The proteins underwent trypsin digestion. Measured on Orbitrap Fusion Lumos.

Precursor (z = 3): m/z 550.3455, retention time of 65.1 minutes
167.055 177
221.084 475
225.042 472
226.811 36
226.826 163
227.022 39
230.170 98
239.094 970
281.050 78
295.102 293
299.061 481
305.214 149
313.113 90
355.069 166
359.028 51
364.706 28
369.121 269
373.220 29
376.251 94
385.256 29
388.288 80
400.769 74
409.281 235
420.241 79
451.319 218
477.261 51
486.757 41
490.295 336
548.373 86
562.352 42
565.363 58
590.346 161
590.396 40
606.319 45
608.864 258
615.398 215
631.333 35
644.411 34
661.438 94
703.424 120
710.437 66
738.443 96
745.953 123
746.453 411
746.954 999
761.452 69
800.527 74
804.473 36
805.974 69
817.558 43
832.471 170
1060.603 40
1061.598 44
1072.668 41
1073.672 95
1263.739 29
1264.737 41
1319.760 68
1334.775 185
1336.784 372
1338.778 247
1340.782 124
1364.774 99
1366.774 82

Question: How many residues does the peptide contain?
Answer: Its length is 9 residues.

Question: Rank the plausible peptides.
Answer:
1. [TMTpro]-DGLLEPLRK[TMTpro] | firm

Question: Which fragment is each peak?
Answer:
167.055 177 ?
221.084 475 ?
225.042 472 ?
226.811 36 ?
226.826 163 ?
227.022 39 ?
230.170 98 ?
239.094 970 ?
281.050 78 ?
295.102 293 ?
299.061 481 ?
305.214 149 whole tag
313.113 90 ?
355.069 166 ?
359.028 51 ?
364.706 28 ?
369.121 269 ?
373.220 29 ?
376.251 94 ?
385.256 29 ?
388.288 80 ?
400.769 74 y4-17(2+)
409.281 235 y4(2+)
420.241 79 b1
451.319 218 y1
477.261 51 b2
486.757 41 ?
490.295 336 ?
548.373 86 ?
562.352 42 a3
565.363 58 ?
590.346 161 b3
590.396 40 y2-17
606.319 45 ?
608.864 258 ?
615.398 215 y8(2+)
631.333 35 ?
644.411 34 ?
661.438 94 ?
703.424 120 b4
710.437 66 ?
738.443 96 ?
745.953 123 ?
746.453 411 ?
746.954 999 ?
761.452 69 ?
800.527 74 y4-17
804.473 36 a5
805.974 69 ?
817.558 43 y4
832.471 170 b5
1060.603 40 ?
1061.598 44 ?
1072.668 41 ?
1073.672 95 ?
1263.739 29 ?
1264.737 41 ?
1319.760 68 ?
1334.775 185 ?
1336.784 372 ?
1338.778 247 ?
1340.782 124 ?
1364.774 99 ?
1366.774 82 ?